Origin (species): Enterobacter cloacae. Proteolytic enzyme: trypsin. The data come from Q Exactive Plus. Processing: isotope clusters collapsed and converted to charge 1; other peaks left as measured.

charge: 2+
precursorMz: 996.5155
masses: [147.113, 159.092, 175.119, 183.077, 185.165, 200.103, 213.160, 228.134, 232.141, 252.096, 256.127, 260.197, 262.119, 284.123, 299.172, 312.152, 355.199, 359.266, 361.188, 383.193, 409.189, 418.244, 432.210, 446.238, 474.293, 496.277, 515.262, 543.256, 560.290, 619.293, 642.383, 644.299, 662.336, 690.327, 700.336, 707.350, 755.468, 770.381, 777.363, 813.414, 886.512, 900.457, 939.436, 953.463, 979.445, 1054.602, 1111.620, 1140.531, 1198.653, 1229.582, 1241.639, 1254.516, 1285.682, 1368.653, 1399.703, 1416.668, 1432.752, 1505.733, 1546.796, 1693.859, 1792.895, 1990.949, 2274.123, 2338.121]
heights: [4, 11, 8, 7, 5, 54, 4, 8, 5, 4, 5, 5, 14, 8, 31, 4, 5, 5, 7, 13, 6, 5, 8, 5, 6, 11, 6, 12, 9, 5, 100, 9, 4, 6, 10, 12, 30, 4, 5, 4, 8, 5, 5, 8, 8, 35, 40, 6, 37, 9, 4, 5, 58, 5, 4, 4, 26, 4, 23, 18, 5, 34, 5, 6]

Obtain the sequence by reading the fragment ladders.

Precursor neutral mass is 1991.016 Da (m/z 996.5155, charge state 2+).

y ladder, starting at 19.018 for water plus a proton, read from the C-terminus:
y1 147.113: +128.095 = K
y2 260.197: +113.084 = L/I
y3 359.266: +99.069 = V
y4 474.293: +115.027 = D
y6 642.383: +168.090 = a gap, perhaps A + P
y7 755.468: +113.085 = L/I
y8 886.512: +131.044 = M
y10 1054.602: +168.090 = a gap, perhaps A + P
y11 1111.620: +57.018 = G
y12 1198.653: +87.033 = S
y13 1285.682: +87.029 = S
y14 1432.752: +147.070 = F
y15 1546.796: +114.044 = N
y16 1693.859: +147.063 = F
Delta (MH+ - last y): 298.16 = an unassigned stretch

From a start of one proton (1.007), the b ions read from the N-terminal end:
b2 200.103: +199.096 = a gap, perhaps A + Q
b3 299.172: +99.069 = V
b4 446.238: +147.066 = F
b6 707.350: +261.112 = a gap, perhaps F + N

From these steps alone: {199.096}VFNFSSG{168.090}ML{168.090}DVLK. Leu and Ile weigh the same, so both are written L.

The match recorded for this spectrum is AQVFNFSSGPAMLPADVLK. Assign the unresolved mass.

199.096 = AQ (calculated 199.096)
168.090 = PA (calculated 168.090)
168.090 = PA (calculated 168.090)
Whole peptide: calculated 1991.019 Da, measured 1991.016.

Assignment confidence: very high
Peak annotations:
147.113,y1
260.197,y2
359.266,y3
474.293,y4
642.383,y6
755.468,y7
886.512,y8
1054.602,y10
1111.620,y11
1198.653,y12
1285.682,y13
1432.752,y14
1546.796,y15
1693.859,y16
200.103,b2
299.172,b3
446.238,b4
707.350,b6
183.077,b2-NH3
543.256,b5-NH3
690.327,b6-NH3
777.363,b7-NH3
418.244,a4
185.165,internal VL-CO
213.160,internal VL
228.134,internal QV
262.119,internal FN
284.123,internal PAD
361.188,internal VFN
383.193,internal PADV
409.189,internal FNF
496.277,internal PADVL